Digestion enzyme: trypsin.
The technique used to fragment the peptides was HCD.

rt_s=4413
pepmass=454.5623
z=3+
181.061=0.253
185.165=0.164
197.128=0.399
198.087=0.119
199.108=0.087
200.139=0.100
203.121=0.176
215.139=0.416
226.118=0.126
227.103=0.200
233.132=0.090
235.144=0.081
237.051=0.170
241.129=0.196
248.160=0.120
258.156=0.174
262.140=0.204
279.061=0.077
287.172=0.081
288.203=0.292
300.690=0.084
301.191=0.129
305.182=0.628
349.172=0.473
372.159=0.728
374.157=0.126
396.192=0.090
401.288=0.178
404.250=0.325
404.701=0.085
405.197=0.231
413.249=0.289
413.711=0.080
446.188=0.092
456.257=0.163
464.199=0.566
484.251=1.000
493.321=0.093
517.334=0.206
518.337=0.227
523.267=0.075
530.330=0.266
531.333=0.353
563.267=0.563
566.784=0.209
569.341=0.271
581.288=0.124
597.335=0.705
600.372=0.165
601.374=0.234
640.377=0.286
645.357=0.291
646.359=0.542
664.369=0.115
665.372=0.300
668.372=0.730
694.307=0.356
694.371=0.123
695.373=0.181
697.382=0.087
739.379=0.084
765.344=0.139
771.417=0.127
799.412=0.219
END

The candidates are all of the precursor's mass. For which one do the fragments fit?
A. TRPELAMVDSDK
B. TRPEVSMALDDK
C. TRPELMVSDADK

Select A (TRPELAMVDSDK).

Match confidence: high
Annotation:
- 241.129: b2-NH3
- 258.156: b2
- 262.140: y2
- 349.172: y3
- 446.188: y4-H2O
- 456.257: a4
- 464.199: y4
- 484.251: b4
- 563.267: y5
- 569.341: a5
- 597.335: b5
- 640.377: a6
- 668.372: b6
- 694.307: y6
- 765.344: y7
- 771.417: a7
- 799.412: b7
Looks chimeric with: EIM[Oxidation]LVGTK, charge 2, m/z 453.75; its peaks: y2 248.160, y3 305.182, y4 404.250, y5 517.334, y6 664.369